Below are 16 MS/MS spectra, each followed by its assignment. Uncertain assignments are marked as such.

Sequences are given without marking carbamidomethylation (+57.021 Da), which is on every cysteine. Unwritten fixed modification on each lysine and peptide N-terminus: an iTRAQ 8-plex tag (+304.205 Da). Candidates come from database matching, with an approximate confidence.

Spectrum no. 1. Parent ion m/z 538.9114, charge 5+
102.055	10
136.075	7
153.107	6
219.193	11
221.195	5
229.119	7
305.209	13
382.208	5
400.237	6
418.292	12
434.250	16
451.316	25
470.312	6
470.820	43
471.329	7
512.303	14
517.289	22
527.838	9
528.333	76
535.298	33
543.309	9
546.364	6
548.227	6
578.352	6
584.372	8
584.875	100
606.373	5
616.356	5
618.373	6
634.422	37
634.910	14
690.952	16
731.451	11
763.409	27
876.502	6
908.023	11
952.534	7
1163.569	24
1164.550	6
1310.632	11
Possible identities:
1. Q[+0.9840]TVEIDGDFLVLDGKK, probability 0.99
Precursor mass error: -3.7 ppm; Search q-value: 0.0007; Protein's organism: Phaeodactylum tricornutum
Peaks accounted for: [(102.06, "immonium E"), (229.12, "internal VE"), (305.21, "tag ion"), (434.25, "b1"), (451.32, "y1"), (470.82, "y3++"), (517.29, "b2-H2O"), (528.33, "y4++"), (535.30, "b2"), (584.88, "y5++"), (606.37, "a3"), (616.36, "b3-H2O"), (690.95, "y7++"), (763.41, "b4"), (876.50, "b5"), (908.02, "y11++"), (1163.57, "b8"), (1310.63, "b9")]

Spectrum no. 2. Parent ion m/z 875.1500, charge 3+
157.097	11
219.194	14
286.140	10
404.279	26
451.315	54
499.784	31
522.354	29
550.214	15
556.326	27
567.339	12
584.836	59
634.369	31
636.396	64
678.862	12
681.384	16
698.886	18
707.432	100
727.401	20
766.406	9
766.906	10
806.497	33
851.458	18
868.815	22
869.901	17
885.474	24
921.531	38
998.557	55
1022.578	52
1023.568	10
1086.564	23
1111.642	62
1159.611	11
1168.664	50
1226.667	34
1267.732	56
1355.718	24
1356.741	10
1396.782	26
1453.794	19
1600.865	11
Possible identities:
1. VYFGNILGVEGFTDVANAK selected as M+1, probability 0.99
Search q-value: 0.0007; Protein's organism: Phaeodactylum tricornutum
Peaks accounted for: [(157.10, "internal GV"), (286.14, "internal GVE"), (404.28, "b1"), (451.32, "y1"), (522.35, "y2"), (567.34, "b2"), (636.40, "y3"), (707.43, "y4"), (806.50, "y5"), (868.82, "precursor-H2O+++"), (885.47, "b5"), (921.53, "y6"), (998.56, "b6"), (1022.58, "y7"), (1111.64, "b7"), (1168.66, "b8"), (1226.67, "y9"), (1267.73, "b9"), (1355.72, "y10"), (1396.78, "b10"), (1453.79, "b11"), (1600.87, "b12")]

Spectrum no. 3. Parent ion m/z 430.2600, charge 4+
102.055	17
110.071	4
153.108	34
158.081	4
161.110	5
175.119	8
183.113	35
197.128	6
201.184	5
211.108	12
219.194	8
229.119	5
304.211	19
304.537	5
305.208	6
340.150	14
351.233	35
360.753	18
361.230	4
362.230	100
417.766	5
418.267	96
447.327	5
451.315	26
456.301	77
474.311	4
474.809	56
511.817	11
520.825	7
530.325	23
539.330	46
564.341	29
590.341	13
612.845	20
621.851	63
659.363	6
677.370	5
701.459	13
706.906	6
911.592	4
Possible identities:
1. GIDSEPIHLK selected as M+1, probability 0.99
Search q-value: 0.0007; Protein's organism: Phaeodactylum tricornutum
Peaks accounted for: [(102.06, "immonium E"), (110.07, "immonium H"), (229.12, "internal ID"), (304.54, "y5+++"), (351.23, "y3++"), (362.23, "b1"), (447.33, "a2"), (451.32, "y1"), (456.30, "y5++"), (511.82, "y6-H2O++"), (520.83, "y6++"), (564.34, "y7++"), (590.34, "b3"), (612.85, "y8-H2O++"), (621.85, "y8++"), (659.36, "b4-H2O"), (677.37, "b4"), (701.46, "y3"), (911.59, "y5")]

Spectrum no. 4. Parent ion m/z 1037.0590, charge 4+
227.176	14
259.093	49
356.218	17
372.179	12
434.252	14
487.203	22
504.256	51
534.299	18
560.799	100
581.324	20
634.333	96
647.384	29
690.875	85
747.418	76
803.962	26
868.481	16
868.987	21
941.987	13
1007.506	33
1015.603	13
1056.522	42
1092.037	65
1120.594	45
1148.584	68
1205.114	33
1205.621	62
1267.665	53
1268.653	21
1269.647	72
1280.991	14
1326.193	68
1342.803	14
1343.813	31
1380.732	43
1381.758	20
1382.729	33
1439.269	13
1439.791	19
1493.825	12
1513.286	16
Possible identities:
1. EFPSNQLFIILEIIANDKDTDEEVDLPYVR selected as M+1, probability 0.99
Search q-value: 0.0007; Protein's organism: Phaeodactylum tricornutum
Peaks accounted for: [(227.18, "internal II"), (259.09, "internal EE"), (356.22, "internal ILE"), (434.25, "b1"), (534.30, "y4"), (581.32, "b2"), (647.38, "y5"), (941.99, "y13++"), (1007.51, "b6"), (1056.52, "y15++"), (1092.04, "y16++"), (1120.59, "b7"), (1148.58, "y17++"), (1205.11, "y18++"), (1205.62, "y18++ isotope"), (1267.67, "b8"), (1269.65, "y19++"), (1326.19, "y20++"), (1380.73, "b9"), (1382.73, "y21++"), (1439.27, "y22++"), (1493.83, "b10")]

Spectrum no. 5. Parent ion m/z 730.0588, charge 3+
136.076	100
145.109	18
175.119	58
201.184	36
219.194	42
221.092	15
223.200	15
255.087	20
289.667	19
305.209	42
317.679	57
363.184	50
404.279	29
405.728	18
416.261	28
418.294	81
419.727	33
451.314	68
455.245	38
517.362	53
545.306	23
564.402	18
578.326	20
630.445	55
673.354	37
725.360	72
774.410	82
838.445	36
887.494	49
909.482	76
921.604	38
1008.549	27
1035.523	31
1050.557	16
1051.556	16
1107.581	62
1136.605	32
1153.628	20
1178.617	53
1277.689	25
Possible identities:
1. ICM[+15.9949]LAVAGYLTQEAGIR selected as M+2, probability 0.99
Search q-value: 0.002
Peaks accounted for: [(136.08, "immonium Y"), (175.12, "y1"), (221.09, "internal GY"), (416.26, "y4"), (418.29, "b1"), (545.31, "y5"), (578.33, "b2"), (673.35, "y6"), (725.36, "b3"), (774.41, "y7"), (838.45, "b4"), (887.49, "y8"), (909.48, "b5"), (1008.55, "b6"), (1050.56, "y9"), (1051.56, "y9 isotope"), (1107.58, "y10"), (1136.61, "b8"), (1178.62, "y11"), (1277.69, "y12")]

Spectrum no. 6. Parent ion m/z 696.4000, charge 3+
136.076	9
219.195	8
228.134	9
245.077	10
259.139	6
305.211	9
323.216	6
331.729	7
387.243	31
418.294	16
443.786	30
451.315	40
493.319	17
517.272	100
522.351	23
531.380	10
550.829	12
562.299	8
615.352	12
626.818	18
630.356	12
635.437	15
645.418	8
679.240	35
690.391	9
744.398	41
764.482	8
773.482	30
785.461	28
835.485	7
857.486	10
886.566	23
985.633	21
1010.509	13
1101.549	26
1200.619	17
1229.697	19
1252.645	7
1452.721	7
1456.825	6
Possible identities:
1. ILNQLVDELNIPTSGR selected as M+1, probability 0.99
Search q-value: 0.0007; Protein's organism: Phaeodactylum tricornutum
Peaks accounted for: [(228.13, "internal LN"), (245.08, "internal DE"), (259.14, "y5++"), (305.21, "tag ion"), (418.29, "b1"), (517.27, "y5"), (531.38, "b2"), (630.36, "y6"), (645.42, "b3"), (690.39, "precursor-NH3+++"), (744.40, "y7"), (773.48, "b4"), (857.49, "y8"), (886.57, "b5"), (985.63, "b6"), (1101.55, "y10"), (1200.62, "y11"), (1229.70, "b8"), (1456.83, "b10")]

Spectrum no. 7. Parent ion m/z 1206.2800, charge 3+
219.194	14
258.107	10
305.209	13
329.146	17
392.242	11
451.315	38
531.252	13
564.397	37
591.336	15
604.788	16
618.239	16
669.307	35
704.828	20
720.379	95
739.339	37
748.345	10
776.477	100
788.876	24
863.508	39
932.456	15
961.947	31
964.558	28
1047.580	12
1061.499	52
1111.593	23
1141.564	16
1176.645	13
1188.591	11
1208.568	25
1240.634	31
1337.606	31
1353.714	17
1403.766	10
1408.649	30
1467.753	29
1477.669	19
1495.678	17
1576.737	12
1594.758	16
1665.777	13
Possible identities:
1. SAGAEPDEFEASVAQELLNLEM[+15.9949]TSPDLK selected as M+1, probability 0.99
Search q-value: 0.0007; Protein's organism: Phaeodactylum tricornutum
Peaks accounted for: [(258.11, "internal QE"), (305.21, "tag ion"), (329.15, "internal AQE"), (392.24, "b1"), (451.32, "y1"), (564.40, "y2"), (591.34, "b4"), (618.24, "internal PDEFE"), (720.38, "b5"), (776.48, "y4"), (863.51, "y5"), (932.46, "b7"), (964.56, "y6"), (1061.50, "b8"), (1111.59, "y7"), (1208.57, "b9"), (1240.63, "y8"), (1337.61, "b10"), (1353.71, "y9"), (1403.77, "y10-CH4SO"), (1408.65, "b11"), (1467.75, "y10"), (1477.67, "b12-H2O"), (1495.68, "b12"), (1576.74, "b13-H2O"), (1665.78, "b14")]

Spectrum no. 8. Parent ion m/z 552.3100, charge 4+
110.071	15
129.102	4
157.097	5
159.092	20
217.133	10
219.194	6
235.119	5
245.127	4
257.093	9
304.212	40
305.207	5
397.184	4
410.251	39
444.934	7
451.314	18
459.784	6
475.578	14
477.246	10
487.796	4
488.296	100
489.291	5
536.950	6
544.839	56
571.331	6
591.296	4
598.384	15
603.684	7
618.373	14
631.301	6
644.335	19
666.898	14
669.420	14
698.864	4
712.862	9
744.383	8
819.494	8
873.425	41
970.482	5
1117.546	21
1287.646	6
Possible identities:
1. NN[+0.9840]GVAHFLEHLAFK, probability 0.60
2. N[+0.9840]NGVAHFLEHLAFK, probability 0.10
Localization is not certain.
Peaks accounted for (best match): [(110.07, "immonium H"), (451.31, "y1"), (475.58, "b10+++"), (536.95, "b12+++"), (591.30, "b3"), (598.38, "y2"), (644.34, "b9++"), (669.42, "y3"), (712.86, "b10++"), (744.38, "b5-NH3"), (1287.65, "b9")]

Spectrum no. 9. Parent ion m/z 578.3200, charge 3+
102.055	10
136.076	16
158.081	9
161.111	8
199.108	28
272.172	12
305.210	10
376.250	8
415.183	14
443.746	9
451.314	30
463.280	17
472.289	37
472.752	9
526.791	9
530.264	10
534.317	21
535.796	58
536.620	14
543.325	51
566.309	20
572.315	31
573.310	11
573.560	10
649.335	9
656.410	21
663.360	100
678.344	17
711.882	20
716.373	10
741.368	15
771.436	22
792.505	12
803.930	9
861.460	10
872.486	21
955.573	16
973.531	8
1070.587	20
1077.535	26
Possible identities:
1. ASAQ[+0.9840]PTTDLASLPR, probability 0.99
Precursor mass error: +4.1 ppm; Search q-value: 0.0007; Protein's organism: Phaeodactylum tricornutum
Peaks accounted for: [(199.11, "internal PT"), (272.17, "y2"), (305.21, "tag ion"), (376.25, "b1"), (415.18, "internal PTTD"), (463.28, "b2"), (472.29, "y4"), (526.79, "y10-H2O++"), (534.32, "b3"), (535.80, "y10++"), (543.33, "y5"), (572.32, "precursor-H2O+++"), (656.41, "y6"), (663.36, "b4"), (771.44, "y7"), (861.46, "b6"), (872.49, "y8"), (973.53, "y9"), (1070.59, "y10"), (1077.54, "b8")]

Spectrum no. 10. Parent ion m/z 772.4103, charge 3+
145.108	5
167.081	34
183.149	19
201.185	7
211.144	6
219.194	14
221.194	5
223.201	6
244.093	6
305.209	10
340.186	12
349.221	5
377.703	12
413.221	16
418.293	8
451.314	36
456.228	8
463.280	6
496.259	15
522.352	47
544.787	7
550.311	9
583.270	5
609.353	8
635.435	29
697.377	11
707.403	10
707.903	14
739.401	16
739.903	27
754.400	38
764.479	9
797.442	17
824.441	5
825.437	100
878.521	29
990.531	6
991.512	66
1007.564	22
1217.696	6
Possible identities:
1. GTSFGAP[+15.9949]CPLENELAK, probability 0.75
Peaks accounted for: [(183.15, "internal PL-CO"), (211.14, "internal PL"), (244.09, "internal EN"), (305.21, "tag ion"), (340.19, "internal PLE"), (451.31, "y1"), (463.28, "b2"), (522.35, "y2"), (550.31, "b3"), (583.27, "internal PLENE"), (609.35, "y8++"), (635.44, "y3"), (697.38, "b4"), (754.40, "b5"), (764.48, "y4"), (797.44, "a6"), (825.44, "b6"), (878.52, "y5"), (990.53, "y6-NH3"), (1007.56, "y6"), (1217.70, "y8")]

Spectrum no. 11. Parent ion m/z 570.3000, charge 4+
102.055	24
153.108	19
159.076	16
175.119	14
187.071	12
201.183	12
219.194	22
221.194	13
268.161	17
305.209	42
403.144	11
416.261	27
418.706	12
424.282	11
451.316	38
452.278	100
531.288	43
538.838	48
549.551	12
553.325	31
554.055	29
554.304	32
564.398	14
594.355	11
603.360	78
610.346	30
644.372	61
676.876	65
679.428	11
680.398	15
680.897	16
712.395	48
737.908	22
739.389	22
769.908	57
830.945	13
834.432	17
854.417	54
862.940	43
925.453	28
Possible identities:
1. FTGEDAM[+15.9949]EKLDQLR selected as M+1, probability 0.99
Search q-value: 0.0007; Protein's organism: Phaeodactylum tricornutum
Peaks accounted for: [(102.06, "immonium E"), (159.08, "internal TG"), (175.12, "y1"), (187.07, "internal GE"), (305.21, "tag ion"), (403.14, "internal TGED"), (416.26, "y3"), (424.28, "a1"), (452.28, "b1"), (531.29, "y4"), (538.84, "y6++"), (553.33, "b2"), (554.06, "precursor-CH4SO++++"), (554.30, "precursor-CH4SO++++ isotope"), (594.36, "y7-H2O++"), (603.36, "y7++"), (610.35, "b3"), (644.37, "y5"), (676.88, "y8++"), (680.40, "y9-CH4SO++"), (680.90, "y9-CH4SO++ isotope"), (712.40, "y9++"), (737.91, "y10-CH4SO++"), (739.39, "b4"), (769.91, "y10++"), (830.95, "y12-CH4SO++"), (834.43, "y11++"), (854.42, "b5"), (862.94, "y12++"), (925.45, "b6")]

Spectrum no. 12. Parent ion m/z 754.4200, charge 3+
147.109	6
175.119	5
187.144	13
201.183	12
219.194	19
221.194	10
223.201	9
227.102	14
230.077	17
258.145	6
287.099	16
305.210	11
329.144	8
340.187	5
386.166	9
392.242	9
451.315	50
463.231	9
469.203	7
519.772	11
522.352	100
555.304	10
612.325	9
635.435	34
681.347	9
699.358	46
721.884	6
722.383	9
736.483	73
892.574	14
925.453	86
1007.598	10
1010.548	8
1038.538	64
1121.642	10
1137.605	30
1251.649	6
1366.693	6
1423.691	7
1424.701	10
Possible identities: no peptide assigned

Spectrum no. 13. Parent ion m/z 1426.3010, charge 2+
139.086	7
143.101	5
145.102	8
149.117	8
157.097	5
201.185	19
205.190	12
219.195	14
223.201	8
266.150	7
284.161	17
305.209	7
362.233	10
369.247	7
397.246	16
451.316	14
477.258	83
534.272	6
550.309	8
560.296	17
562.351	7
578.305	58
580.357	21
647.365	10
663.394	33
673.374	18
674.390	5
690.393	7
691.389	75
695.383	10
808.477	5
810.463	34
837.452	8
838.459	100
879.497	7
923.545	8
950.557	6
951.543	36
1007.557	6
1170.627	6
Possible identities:
1. GDTIFIPSVLVSFYGAALDEK selected as M+1, probability 0.99
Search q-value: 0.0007; Protein's organism: Phaeodactylum tricornutum
Peaks accounted for: [(266.15, "internal PSV-H2O"), (284.16, "internal PSV"), (305.21, "tag ion"), (362.23, "b1"), (451.32, "y1"), (477.26, "b2"), (550.31, "a3"), (560.30, "b3-H2O"), (562.35, "y2-H2O"), (578.31, "b3"), (580.36, "y2"), (663.39, "a4"), (673.37, "b4-H2O"), (691.39, "b4"), (695.38, "y3"), (808.48, "y4"), (810.46, "a5"), (838.46, "b5"), (879.50, "y5"), (923.55, "a6"), (951.54, "b6"), (1007.56, "y7"), (1170.63, "y8")]

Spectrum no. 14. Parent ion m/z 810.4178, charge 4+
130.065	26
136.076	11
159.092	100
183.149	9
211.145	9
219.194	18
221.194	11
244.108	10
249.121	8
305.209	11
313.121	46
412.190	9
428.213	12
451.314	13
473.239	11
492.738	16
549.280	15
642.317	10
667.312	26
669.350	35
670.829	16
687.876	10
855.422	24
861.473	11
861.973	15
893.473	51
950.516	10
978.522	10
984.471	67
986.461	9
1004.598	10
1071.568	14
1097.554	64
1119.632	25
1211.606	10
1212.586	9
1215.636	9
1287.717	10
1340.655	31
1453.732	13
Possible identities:
1. NSYWELWGLPLFDVKDPASVM[+15.9949]F, probability 0.90
Precursor mass error: -7.7 ppm; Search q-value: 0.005; Protein's organism: Phaeodactylum tricornutum
Peaks accounted for: [(136.08, "immonium Y"), (159.09, "immonium W"), (183.15, "internal LP-CO"), (211.15, "internal LP"), (244.11, "internal WG"), (249.12, "y2-CH4SO"), (313.12, "y2"), (412.19, "y3"), (473.24, "internal PLFD"), (667.31, "y6"), (669.35, "b3"), (855.42, "b4"), (861.47, "y13-CH4SO++"), (861.97, "y13-CH4SO++ isotope"), (893.47, "y13++"), (978.52, "y15++"), (984.47, "b5"), (1071.57, "y16++"), (1097.55, "b6"), (1340.66, "b8"), (1453.73, "b9")]

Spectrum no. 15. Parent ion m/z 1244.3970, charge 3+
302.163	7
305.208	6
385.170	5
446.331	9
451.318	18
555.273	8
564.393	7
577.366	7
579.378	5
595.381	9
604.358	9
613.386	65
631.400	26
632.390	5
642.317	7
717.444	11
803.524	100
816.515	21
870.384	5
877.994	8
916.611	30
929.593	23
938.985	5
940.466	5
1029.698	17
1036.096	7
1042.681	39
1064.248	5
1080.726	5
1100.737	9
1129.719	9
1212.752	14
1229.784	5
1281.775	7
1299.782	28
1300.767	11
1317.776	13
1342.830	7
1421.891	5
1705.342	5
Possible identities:
1. LADIVLLSTSPGETAVSEVSILEALLPAAIK selected as M+2, probability 0.90
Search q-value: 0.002; Protein's organism: Phaeodactylum tricornutum
Peaks accounted for: [(385.17, "internal PGET"), (451.32, "y1"), (555.27, "internal PGETAV"), (564.39, "y2"), (604.36, "b3"), (717.44, "b4"), (803.52, "y5"), (816.52, "b5"), (916.61, "y6"), (929.59, "b6"), (1029.70, "y7"), (1042.68, "b7"), (1100.74, "y8"), (1129.72, "b8"), (1212.75, "b9-H2O"), (1229.78, "y9"), (1299.78, "b10-H2O"), (1317.78, "b10")]

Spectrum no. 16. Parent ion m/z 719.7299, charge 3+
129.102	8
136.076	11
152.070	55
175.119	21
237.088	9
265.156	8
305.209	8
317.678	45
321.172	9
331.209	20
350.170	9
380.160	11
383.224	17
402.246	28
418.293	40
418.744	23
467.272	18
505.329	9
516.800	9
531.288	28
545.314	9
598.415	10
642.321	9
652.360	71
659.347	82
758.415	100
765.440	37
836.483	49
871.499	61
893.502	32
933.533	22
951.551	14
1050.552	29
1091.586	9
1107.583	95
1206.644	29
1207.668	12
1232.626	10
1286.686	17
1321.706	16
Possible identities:
1. ISM[+15.9949]LAVAGYLVQEN[+0.9840]GIR selected as M+2, probability 0.40
2. ISM[+15.9949]LAVAGYLVQENGIR selected as M+3, probability 0.30
The 1 Da shift has two readings: isotope or deamidation.
Peaks accounted for (best match): [(136.08, "immonium Y"), (175.12, "y1"), (305.21, "tag ion"), (350.17, "y6-H2O++"), (418.29, "b1"), (505.33, "b2"), (652.36, "b3"), (765.44, "b4"), (836.48, "b5")]

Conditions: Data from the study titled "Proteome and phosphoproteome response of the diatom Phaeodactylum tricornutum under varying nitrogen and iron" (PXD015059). This sample is of Phaeodactylum tricornutum origin. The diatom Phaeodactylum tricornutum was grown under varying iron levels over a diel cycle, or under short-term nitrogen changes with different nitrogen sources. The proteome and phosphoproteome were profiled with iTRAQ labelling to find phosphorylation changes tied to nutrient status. The protein sample was treated with trypsin for digestion. MS/MS acquired on LTQ Orbitrap Velos.